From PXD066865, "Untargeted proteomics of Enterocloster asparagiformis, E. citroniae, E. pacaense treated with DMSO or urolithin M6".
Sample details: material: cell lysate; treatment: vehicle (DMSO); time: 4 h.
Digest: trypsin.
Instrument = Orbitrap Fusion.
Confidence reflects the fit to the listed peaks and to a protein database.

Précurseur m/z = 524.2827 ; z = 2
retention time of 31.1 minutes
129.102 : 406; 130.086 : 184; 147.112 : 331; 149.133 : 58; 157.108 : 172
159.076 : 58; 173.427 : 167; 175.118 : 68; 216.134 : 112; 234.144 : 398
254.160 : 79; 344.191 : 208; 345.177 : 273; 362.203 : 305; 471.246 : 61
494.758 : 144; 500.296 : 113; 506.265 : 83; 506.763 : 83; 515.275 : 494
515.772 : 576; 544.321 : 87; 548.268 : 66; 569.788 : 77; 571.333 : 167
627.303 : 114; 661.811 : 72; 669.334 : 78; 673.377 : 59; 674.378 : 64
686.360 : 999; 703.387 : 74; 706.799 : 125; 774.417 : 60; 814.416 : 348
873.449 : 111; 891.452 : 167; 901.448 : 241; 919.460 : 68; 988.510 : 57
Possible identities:
1. RPFVADQSK | confident
PTMs: none
Mass error: -0.0 ppm
Matched intensity: 76%
Bonds covered: 7 of 8
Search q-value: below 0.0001
Protein match: dihydrouracil dehydrogenase (NAD(+)) (ygfK, A0A3E2VBH7)
Organism: Enterocloster citroniae
Observed mass: 1046.551 Da
Residues the ladder does not order: F3-V4
Identified fragments: 129.10 [y1-H2O], 130.09 [y1-NH3], 147.11 [y1], 216.13 [y2-H2O], 234.14 [y2], 254.16 [b2], 344.19 [y3-H2O], 345.18 [y3-NH3], 362.20 [y3], 500.30 [b4], 515.28 [prec-H2O(2+)], 515.77 [prec-NH3(2+)], 548.27 [y5], 571.33 [b5], 669.33 [b6-NH3], 686.36 [b6], 814.42 [b7], 873.45 [y8-H2O], 891.45 [y8], 901.45 [b8]